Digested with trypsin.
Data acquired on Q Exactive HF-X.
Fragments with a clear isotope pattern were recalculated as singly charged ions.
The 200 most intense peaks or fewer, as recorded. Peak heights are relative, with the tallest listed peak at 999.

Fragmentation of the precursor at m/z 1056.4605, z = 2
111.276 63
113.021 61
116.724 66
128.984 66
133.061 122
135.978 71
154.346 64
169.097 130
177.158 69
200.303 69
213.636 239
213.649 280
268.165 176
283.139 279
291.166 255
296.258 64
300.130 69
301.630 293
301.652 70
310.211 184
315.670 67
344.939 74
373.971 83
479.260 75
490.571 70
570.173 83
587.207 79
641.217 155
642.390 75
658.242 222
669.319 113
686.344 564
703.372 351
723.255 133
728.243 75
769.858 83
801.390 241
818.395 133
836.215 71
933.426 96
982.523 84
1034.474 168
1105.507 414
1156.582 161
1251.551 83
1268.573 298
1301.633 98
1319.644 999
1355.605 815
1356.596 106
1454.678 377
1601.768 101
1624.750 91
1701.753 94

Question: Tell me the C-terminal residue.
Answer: Lysine, written K.

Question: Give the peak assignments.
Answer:
  291.166 y3
  300.130 internal-NNA
  570.173 b5-NH3
  587.207 b5
  641.217 b6-NH3
  658.242 b6
  686.344 y7-NH3
  703.372 y7
  818.395 y8
  933.426 y9
  1034.474 y10
  1105.507 y11
  1251.551 y12-NH3
  1268.573 y12
  1355.605 y13
  1454.678 y14

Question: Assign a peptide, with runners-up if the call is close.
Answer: DENNNAVSYATDDGQNLSGK (high)